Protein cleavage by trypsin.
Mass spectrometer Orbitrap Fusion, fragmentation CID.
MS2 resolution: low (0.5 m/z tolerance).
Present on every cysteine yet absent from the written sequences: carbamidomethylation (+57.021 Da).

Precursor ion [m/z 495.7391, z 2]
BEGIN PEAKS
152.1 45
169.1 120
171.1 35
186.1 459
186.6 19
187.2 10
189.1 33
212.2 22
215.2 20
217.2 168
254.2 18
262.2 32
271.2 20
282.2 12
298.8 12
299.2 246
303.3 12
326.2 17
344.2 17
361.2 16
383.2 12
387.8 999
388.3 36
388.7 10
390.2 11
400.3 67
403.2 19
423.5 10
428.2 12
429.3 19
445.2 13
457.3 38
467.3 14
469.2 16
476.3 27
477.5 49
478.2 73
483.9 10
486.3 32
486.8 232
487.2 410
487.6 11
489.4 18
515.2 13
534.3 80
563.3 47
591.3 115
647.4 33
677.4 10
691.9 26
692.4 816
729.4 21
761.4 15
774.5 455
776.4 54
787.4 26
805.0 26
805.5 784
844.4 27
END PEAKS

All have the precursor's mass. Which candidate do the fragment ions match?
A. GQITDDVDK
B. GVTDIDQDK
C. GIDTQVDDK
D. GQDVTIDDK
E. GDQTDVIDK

Answer: A

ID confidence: confident
Peak labels:
  169.1 b(2)-NH3
  186.1 b(2)
  262.2 y(2)
  299.2 b(3)
  400.3 b(4)
  476.3 y(4)
  486.8 parent-H2O^2+
  591.3 y(5)
  692.4 y(6)
  729.4 b(7)
  787.4 y(7)-H2O
  805.5 y(7)
  844.4 b(8)